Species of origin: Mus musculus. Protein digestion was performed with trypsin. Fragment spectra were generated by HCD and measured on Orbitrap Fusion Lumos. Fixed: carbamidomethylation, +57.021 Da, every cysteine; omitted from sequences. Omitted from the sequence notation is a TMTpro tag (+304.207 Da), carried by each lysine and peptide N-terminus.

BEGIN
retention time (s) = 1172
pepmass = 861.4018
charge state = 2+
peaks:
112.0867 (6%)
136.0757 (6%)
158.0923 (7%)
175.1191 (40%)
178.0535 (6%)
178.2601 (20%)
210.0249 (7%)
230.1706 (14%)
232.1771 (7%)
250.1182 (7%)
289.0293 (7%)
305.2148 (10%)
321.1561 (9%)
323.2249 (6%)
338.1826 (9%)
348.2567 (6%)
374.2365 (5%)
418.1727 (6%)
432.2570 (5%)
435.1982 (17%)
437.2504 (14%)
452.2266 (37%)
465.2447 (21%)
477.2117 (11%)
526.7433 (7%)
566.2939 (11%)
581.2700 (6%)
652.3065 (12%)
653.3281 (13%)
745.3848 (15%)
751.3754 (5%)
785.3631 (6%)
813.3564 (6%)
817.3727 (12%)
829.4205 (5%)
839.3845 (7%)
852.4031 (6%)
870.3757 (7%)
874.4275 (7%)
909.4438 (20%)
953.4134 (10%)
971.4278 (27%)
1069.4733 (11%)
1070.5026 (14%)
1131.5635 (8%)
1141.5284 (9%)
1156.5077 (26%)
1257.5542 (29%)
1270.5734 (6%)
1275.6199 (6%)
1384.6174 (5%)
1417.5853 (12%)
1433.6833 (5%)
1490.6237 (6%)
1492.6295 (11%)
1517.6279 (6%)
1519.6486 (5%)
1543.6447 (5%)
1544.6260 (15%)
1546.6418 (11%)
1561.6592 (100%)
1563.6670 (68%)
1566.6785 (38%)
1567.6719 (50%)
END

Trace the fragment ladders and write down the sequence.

The precursor ion (m/z 861.4018, charge 2+) has a neutral mass of 1720.789 Da.

y fragments, read from the C-terminus, starting with one water and one proton (19.018):
y1 175.1191: +156.1013 = R
y2 338.1826: +163.0635 = Y
y3 452.2266: +114.0440 = N
y4 581.2700: +129.0434 = E
y5 652.3065: +71.0365 = A
y6 751.3754: +99.0689 = V
y8 909.4438: +158.0684 = maybe A + S, or G + T; order not shown
y9 1069.4733: +160.0295 = C(+57.02)
y10 1156.5077: +87.0344 = S
y11 1257.5542: +101.0465 = T
From: last y ion; to: whole peptide (MH+); difference: 464.24 = C(+57.02) with the terminal +304.21

b ladder from the N-terminus, baseline proton = 1.007:
b1 465.2447: +464.2374 = C(+57.02) with the terminal +304.21
b2 566.2939: +101.0492 = T
b3 653.3281: +87.0342 = S
b4 813.3564: +160.0283 = C(+57.02)
b5 870.3757: +57.0193 = G
b6 971.4278: +101.0521 = T
b7 1070.5026: +99.0748 = V
b8 1141.5284: +71.0258 = A
b9 1270.5734: +129.0450 = E
b10 1384.6174: +114.0440 = N
Last b -> MH+ - H2O (whole peptide): 319.17 = maybe R + Y; order not shown

The peptide assignment is CTSCGTVAENYR, for which the calculated mass is 1720.783 Da.

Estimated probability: 99%
Marked peaks: 175.1191 = y1, 452.2266 = y3, 1257.5542 = y11, 971.4278 = b6, 1156.5077 = y10, 465.2447 = b1, 909.4438 = y8, 435.1982 = y3-NH3, 437.2504 = a1, 1070.5026 = b7, 653.3281 = b3, 652.3065 = y5, 1069.4733 = y9, 566.2939 = b2, 305.2148 = whole tag, 953.4134 = b6-H2O, 338.1826 = y2, 1141.5284 = b8, 321.1561 = y2-NH3, 870.3757 = b5, 158.0923 = y1-NH3, 136.0757 = immonium Y, 785.3631 = a4, 813.3564 = b4, 852.4031 = precursor-H2O++, 1270.5734 = b9, 418.1727 = CGTV internal, 581.2700 = y4, 112.0867 = immonium R-NH3, 1384.6174 = b10, 751.3754 = y6